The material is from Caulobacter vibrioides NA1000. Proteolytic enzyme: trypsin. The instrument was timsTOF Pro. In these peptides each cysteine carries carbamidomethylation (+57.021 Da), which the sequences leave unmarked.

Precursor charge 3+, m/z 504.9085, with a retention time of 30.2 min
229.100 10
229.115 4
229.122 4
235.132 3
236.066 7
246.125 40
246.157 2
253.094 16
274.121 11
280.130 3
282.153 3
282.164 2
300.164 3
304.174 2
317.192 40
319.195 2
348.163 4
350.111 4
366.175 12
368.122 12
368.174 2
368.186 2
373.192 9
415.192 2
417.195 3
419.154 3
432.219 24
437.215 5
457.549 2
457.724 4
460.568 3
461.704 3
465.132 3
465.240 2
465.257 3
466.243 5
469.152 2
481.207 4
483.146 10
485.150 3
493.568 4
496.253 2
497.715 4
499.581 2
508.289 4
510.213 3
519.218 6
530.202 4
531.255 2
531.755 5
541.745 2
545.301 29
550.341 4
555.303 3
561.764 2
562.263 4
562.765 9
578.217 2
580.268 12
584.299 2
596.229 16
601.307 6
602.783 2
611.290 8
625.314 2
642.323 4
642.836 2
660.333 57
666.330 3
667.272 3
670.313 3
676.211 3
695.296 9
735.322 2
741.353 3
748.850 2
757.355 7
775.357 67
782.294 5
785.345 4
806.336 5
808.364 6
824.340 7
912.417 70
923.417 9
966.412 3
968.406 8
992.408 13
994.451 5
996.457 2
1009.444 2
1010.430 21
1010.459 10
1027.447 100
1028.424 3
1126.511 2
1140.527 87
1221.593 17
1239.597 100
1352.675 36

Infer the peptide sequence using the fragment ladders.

At charge 3+, a precursor m/z of 504.9085 gives a neutral mass of 1511.704 Da.

The y series goes from the C-terminus, and its starting value is water plus a proton (19.018):
y2 246.157: +227.139 = a gap consistent with A + R, or L/I + N, or Q + V
y3 317.192: +71.035 = A
y4 432.219: +115.027 = D
y5 545.301: +113.082 = L/I
y6 660.333: +115.032 = D
y7 775.357: +115.024 = D
y8 912.417: +137.060 = H
y9 1027.447: +115.030 = D
y10 1140.527: +113.080 = L/I
y11 1239.597: +99.070 = V
y12 1352.675: +113.078 = L/I
The whole peptide (MH+) lies 160.04 above the last y ion, matching C(+57.02)

Here is the b series, read from the N-terminus and starting from a proton (1.007):
b2 274.121: +273.114 = a gap consistent with C(+57.02) + L/I, or S + W
b3 373.192: +99.071 = V
b5 601.307: +228.115 = a gap consistent with D + L/I, or E + V
b ion 968.406: +367.099 = a gap that this step does not resolve

Sequence with mass gaps: CLVLDHDDLDA{227.139}. L stands for leucine or isoleucine, which have the same mass.

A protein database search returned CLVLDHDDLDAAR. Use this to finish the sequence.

227.139 = AR (calculated 227.138)
The peptide's calculated mass is 1511.704 Da.

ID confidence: almost certain
Ion assignments:
| m/z | ion |
|---|---|
| 1239.60 | y11 |
| 1027.45 | y9 |
| 1140.53 | y10 |
| 912.42 | y8 |
| 775.36 | y7 |
| 660.33 | y6 |
| 246.13 | a2 |
| 317.19 | y3 |
| 1352.68 | y12 |
| 545.30 | y5 |
| 432.22 | y4 |
| 1010.43 | y9-NH3 |
| 1221.59 | y11-H2O |
| 253.09 | internal-DH |
| 366.18 | internal-LDH |
| 368.12 | internal-DHD |
| 274.12 | b2 |
| 483.15 | internal-DHDD |
| 373.19 | b3 |
| 968.41 | b8 |
| 611.29 | y11-H2O(2+) |
| 757.36 | y7-H2O |
| 601.31 | b5 |
| 562.26 | y10-NH3(2+) |
| 481.21 | internal-LDHD |
| 642.32 | y6-H2O |
| 300.16 | y3-NH3 |
| 561.76 | y10-H2O(2+) |
| 246.16 | y2 |
| 1009.44 | y9-H2O |
| 415.19 | y4-NH3 |